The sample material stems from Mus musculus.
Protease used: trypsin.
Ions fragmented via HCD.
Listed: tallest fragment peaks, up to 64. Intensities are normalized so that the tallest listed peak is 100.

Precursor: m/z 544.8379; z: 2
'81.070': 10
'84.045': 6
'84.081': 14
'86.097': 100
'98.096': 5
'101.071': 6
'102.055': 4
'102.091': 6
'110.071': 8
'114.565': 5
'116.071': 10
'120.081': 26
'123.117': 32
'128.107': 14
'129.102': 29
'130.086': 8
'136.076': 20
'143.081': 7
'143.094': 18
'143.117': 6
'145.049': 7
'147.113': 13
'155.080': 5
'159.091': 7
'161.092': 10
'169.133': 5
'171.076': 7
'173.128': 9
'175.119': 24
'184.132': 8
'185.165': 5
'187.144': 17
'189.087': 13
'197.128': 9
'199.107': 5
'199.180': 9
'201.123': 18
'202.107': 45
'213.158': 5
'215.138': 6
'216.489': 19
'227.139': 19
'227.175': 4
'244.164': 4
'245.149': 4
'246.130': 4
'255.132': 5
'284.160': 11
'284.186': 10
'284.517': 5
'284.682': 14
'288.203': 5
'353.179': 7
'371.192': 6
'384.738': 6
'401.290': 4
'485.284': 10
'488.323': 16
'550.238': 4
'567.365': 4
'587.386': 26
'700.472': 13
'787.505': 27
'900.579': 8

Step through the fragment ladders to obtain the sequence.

Charge 2+ and m/z 544.8379 put the neutral mass of the precursor at 1087.661 Da.

y series, reading in from the C-terminus, initial value water plus a proton (19.018):
y1 175.119: +156.101 = R
y2 288.203: +113.084 = L/I
y3 401.290: +113.087 = L/I
y4 488.323: +87.033 = S
y5 587.386: +99.063 = V
y6 700.472: +113.086 = L/I
y7 787.505: +87.033 = S
From the final y ion to the whole peptide (MH+): 301.16 = an open gap

That gives <301.16>SLVSLLR; these steps do not settle the rest. L stands for leucine or isoleucine, which have the same mass.

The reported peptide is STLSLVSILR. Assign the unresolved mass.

Gap 301.16 -> STL (301.164)
Peptide mass: 1087.660 Da (calculated).

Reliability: confident
Fragment annotation:
m/z 86.097: immonium L/I
m/z 161.092: a2
m/z 171.076: b2-H2O
m/z 175.119: y1
m/z 189.087: b2
m/z 284.160: b3-H2O
m/z 288.203: y2
m/z 371.192: b4-H2O
m/z 401.290: y3
m/z 488.323: y4
m/z 587.386: y5
m/z 700.472: y6
m/z 787.505: y7